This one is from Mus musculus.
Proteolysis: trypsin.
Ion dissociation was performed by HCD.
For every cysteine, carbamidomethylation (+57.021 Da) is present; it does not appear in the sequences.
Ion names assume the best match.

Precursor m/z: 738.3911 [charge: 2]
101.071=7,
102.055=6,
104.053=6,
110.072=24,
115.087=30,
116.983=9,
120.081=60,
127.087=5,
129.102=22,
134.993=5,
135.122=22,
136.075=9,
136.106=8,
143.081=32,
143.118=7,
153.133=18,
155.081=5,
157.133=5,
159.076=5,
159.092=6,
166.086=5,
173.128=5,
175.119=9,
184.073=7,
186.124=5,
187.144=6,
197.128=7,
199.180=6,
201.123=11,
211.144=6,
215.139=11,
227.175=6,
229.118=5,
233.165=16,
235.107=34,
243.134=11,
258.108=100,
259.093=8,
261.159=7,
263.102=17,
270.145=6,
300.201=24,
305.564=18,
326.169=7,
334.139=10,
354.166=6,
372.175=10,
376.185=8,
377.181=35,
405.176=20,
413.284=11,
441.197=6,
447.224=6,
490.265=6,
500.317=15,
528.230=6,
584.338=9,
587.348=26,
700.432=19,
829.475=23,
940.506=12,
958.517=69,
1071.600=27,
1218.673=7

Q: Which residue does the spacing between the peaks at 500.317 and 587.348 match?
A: gap=87.031; residue=serine (S); residue mass=87.032

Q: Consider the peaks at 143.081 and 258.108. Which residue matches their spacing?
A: gap=115.027; residue=aspartate (D); residue mass=115.027

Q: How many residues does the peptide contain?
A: 13 residues.

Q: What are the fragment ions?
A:
E immonium	102.055
a2	115.087
F immonium	120.081
y1-H2O	135.122
y1-NH3	136.106
b2	143.081
y1	153.133
internal LS-CO	173.128
internal LS	201.123
internal IE-CO	215.139
internal FI-CO	233.165
internal DF-CO	235.107
internal IE	243.134
b3	258.108
internal EE	259.093
internal FI	261.159
internal DF	263.102
y2	300.201
internal ADF	334.139
internal IEE-H2O	354.166
internal IEE	372.175
internal DFI	376.185
a4	377.181
b4	405.176
y3	413.284
internal ADFI	447.224
y4	500.317
y5	587.348
y6	700.432
y7	829.475
y8-H2O	940.506
y8	958.517
y9	1071.600
y10	1218.673

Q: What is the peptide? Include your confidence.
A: AADFIEELSSLFK[Label:13C(6)]
Confidence: firm
Next best: none